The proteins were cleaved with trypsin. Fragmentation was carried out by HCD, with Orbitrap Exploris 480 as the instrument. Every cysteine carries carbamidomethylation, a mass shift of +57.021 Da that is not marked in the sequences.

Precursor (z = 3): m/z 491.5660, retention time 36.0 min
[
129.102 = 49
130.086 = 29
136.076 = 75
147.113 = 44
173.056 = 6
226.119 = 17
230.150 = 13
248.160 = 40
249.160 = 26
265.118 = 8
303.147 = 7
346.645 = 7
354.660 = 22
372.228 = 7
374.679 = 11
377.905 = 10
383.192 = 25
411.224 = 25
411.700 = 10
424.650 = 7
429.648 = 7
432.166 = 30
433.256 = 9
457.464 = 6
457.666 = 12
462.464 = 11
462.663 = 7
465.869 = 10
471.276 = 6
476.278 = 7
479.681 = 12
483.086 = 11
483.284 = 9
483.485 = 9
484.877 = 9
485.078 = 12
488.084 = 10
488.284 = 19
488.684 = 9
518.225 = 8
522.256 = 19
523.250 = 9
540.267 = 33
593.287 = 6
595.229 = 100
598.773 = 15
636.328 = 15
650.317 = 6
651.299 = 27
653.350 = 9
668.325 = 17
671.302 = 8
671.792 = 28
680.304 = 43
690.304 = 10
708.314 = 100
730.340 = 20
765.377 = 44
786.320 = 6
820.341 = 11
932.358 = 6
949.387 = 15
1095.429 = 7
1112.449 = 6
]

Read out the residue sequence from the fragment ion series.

With m/z 491.5660 and charge 3+, the precursor has a neutral mass of 1471.676 Da.

Series: y; read from: C-terminus; start: water plus a proton (19.018):
y1 147.113: +128.095 = K
y2 248.160: +101.047 = T
y3 411.224: +163.064 = Y
y4 540.267: +129.043 = E
y5 668.325: +128.058 = Q
y6 765.377: +97.052 = P
From the last y ion to the whole peptide (MH+): 707.31 = unidentified residues

The b ladder begins at 1.007 (a proton) and is read from the N-terminus:
b ion 433.256: +432.249 = unidentified residues
b ion 593.287: +160.031 = C(+57.02)
b ion 708.314: +115.027 = D

Result: (432.249 Da)CDPQEYTK, incomplete where a mass is shown.

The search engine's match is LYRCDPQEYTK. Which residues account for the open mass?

432.249: LYR, 432.249 by calculation
Its calculated mass is 1471.677 Da, and the precursor gives 1471.676.

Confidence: firm
Fragment matches:
- y1-H2O, 129.10
- y1-NH3, 130.09
- imm Y, 136.08
- y1, 147.11
- int. PQ, 226.12
- y2-H2O, 230.15
- y2, 248.16
- a2, 249.16
- int. YT, 265.12
- b5 2+, 354.66
- y6-NH3 2+, 374.68
- y6 2+, 383.19
- y3, 411.22
- int. RCD, 432.17
- b3, 433.26
- int. PQEY, 518.23
- y4-H2O, 522.26
- y4, 540.27
- b4, 593.29
- int. YRCD, 595.23
- y9 2+, 598.77
- y5-H2O, 650.32
- y5-NH3, 651.30
- y5, 668.33
- y10-H2O 2+, 671.30
- y10-NH3 2+, 671.79
- y10 2+, 680.30
- b5-H2O, 690.30
- b5, 708.31
- y6, 765.38